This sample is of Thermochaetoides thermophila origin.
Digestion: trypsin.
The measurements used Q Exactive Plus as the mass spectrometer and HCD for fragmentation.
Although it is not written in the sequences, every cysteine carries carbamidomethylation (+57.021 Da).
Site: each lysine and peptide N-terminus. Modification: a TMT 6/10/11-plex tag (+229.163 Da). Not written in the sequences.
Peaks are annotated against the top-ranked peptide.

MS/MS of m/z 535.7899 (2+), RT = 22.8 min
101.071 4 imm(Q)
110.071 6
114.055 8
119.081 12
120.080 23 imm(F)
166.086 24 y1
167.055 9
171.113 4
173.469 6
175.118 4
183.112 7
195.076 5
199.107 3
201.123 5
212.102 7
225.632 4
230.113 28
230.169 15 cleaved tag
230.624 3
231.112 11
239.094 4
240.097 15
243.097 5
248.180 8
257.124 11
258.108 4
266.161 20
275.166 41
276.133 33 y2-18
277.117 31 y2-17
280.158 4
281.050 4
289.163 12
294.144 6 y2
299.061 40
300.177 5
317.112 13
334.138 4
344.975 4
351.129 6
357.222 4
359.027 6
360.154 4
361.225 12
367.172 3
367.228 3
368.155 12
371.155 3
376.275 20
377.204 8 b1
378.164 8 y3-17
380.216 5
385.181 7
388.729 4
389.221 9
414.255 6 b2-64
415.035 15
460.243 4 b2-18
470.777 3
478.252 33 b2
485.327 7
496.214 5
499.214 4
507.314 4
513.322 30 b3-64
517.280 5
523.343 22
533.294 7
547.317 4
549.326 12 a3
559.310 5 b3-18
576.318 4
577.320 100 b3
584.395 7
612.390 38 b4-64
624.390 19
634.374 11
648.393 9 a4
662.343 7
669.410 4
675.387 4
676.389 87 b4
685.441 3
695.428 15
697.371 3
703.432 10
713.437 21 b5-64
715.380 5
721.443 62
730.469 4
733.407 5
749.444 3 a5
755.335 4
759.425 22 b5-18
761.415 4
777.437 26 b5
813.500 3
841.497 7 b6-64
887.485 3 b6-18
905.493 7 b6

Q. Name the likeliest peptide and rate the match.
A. M(+15.99)TVVTQF
Est. probability: 0.99

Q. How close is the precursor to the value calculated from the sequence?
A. The calculated m/z equals 535.7913; accordingly, the error equals -2.6 ppm.

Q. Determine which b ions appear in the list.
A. b1, b2, b3, b4, b5 and b6.

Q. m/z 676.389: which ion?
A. The ion at m/z 676.389 is b4, corresponding to the first 4 residues (MTVV), charge 1+.

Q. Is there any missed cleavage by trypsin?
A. Missed cleavages: none.